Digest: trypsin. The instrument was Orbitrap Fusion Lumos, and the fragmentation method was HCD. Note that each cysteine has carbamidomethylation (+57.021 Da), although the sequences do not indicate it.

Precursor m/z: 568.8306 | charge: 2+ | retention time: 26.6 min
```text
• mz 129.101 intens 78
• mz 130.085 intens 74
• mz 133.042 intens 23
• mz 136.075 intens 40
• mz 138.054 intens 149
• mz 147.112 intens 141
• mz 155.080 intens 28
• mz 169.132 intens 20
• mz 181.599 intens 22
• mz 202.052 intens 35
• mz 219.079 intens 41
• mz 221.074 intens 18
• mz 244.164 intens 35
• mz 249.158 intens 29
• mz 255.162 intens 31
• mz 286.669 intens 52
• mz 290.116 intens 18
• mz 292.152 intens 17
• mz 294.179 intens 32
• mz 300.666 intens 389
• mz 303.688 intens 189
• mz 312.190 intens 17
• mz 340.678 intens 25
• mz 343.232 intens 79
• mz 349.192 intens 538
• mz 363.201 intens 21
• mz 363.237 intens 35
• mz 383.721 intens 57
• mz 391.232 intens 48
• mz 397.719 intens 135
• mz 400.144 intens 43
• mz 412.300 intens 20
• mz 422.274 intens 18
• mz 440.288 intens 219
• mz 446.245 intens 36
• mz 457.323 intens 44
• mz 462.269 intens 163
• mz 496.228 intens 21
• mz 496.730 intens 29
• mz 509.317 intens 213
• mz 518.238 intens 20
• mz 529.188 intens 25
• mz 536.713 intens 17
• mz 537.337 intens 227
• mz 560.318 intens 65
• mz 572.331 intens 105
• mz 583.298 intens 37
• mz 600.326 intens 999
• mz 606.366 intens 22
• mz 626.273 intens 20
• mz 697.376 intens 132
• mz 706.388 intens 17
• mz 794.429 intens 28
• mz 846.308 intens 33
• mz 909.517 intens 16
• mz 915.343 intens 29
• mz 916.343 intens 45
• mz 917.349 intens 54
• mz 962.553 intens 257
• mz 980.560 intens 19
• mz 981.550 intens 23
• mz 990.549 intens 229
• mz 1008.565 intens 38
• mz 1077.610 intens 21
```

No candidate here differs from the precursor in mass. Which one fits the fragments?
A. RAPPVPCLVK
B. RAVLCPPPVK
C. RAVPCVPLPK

Choose B, RAVLCPPPVK.

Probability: 99%
Identified fragments: 129.101: y1-18, 130.085: y1-17, 133.042: imm(C(cam)), 147.112: y1, 292.152: b5-17^2+, 294.179: int. PPV, 300.666: b5^2+, 340.678: b6-17^2+, 343.232: y3, 349.192: b6^2+, 391.232: int. PPPV, 397.719: b7^2+, 422.274: y4-18, 440.288: y4, 446.245: b8^2+, 537.337: y5, 560.318: parent-17^2+, 572.331: a5, 583.298: b5-17, 600.326: b5, 697.376: b6, 794.429: b7, 909.517: y8, 962.553: a9, 980.560: y9, 990.549: b9